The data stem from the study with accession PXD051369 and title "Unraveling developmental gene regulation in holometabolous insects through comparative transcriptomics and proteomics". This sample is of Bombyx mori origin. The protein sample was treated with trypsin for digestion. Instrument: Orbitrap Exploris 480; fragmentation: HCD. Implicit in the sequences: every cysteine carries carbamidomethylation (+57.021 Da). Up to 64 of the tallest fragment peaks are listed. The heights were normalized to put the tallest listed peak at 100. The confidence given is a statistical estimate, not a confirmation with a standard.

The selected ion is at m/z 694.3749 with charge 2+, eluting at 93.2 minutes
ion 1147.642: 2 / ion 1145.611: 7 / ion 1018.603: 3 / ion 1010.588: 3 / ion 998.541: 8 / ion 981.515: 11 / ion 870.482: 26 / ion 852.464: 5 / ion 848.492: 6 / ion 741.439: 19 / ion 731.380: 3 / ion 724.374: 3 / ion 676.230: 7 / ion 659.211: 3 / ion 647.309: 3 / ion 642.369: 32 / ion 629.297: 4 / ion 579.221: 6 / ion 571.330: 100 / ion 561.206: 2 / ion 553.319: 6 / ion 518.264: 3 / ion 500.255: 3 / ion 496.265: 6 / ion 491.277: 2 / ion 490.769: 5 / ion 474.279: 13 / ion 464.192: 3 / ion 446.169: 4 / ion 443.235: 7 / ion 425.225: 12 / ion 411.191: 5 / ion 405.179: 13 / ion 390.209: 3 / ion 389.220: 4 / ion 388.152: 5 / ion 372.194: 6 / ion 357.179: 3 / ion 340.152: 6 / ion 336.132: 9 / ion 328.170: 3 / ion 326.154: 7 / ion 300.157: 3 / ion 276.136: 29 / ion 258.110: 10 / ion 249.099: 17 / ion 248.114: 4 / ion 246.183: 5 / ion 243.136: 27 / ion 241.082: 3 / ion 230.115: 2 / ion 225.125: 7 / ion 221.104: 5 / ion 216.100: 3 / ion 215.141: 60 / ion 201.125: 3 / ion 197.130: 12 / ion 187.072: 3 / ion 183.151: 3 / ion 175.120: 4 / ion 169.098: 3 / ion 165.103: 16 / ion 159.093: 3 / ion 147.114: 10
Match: EIFQEVAPPMVK
Posterior probability: 0.99
PTMs: none; Molecular formula: C64H102N14O18S; Precursor error: +9.7 ppm; Cleavages seen: 9 of 11; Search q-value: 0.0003; Protein match: Uncharacterized protein (e96h0303, Q402D2); Residues: 200-211; Species: Bombyx mori; Stretches of unproven order: E1-I2, P9-M10
Assigned peaks: 147.114 y1, 169.098 internal AP, 215.141 a2, 225.125 b2-H2O, 230.115 internal QE-CO, 243.136 b2, 246.183 y2, 258.110 internal QE, 276.136 internal FQ, 300.157 internal EVA, 326.154 internal PPM, 328.170 internal PMV, 357.179 internal QEV, 372.194 b3-H2O, 389.220 internal IFQ, 390.209 b3, 405.179 internal FQE, 425.225 internal PPMV, 474.279 y4, 490.769 y9-H2O++, 500.255 b4-H2O, 518.264 b4, 571.330 y5, 629.297 b5-H2O, 642.369 y6, 647.309 b5, 741.439 y7, 852.464 y8-H2O, 870.482 y8, 981.515 y9-NH3, 998.541 y9, 1145.611 y10